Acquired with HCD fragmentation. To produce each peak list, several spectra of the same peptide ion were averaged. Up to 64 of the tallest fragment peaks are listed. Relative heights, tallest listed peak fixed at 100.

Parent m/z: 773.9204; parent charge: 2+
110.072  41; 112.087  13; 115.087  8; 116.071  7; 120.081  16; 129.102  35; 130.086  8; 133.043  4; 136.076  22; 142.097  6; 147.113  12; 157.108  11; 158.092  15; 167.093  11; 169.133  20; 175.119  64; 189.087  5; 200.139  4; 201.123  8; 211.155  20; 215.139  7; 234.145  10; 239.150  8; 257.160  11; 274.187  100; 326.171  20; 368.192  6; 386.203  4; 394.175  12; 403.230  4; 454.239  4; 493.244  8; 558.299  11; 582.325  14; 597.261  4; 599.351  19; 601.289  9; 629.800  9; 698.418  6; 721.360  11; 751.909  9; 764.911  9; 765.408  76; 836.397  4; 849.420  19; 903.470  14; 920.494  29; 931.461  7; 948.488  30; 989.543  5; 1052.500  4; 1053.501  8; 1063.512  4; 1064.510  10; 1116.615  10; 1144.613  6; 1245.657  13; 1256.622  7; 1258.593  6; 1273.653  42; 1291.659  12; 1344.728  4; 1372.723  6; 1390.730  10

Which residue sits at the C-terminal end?
R, arginine.

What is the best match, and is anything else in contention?
RVGGSTYQVPVEVR
Confidence in the match: firm, 99%

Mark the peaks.
112.087 is immonium R-NH3; 136.076 is immonium Y; 157.108 is y(1)-H2O; 158.092 is y(1)-NH3; 175.119 is y(1); 189.087 is internal ST; 239.150 is b(2)-NH3; 257.160 is y(2)-NH3; 274.187 is y(2); 326.171 is internal PVE; 386.203 is y(3)-NH3; 403.230 is y(3); 558.299 is b(6); 582.325 is y(5)-NH3; 599.351 is y(5); 698.418 is y(6); 721.360 is b(7); 764.911 is precursor-H2O(2+); 765.408 is precursor-NH3(2+); 849.420 is b(8); 920.494 is a(9); 931.461 is b(9)-NH3; 948.488 is b(9); 989.543 is y(8); 1116.615 is a(11); 1144.613 is b(11); 1245.657 is a(12); 1256.622 is b(12)-NH3; 1273.653 is b(12); 1291.659 is y(12); 1344.728 is a(13); 1372.723 is b(13); 1390.730 is y(13)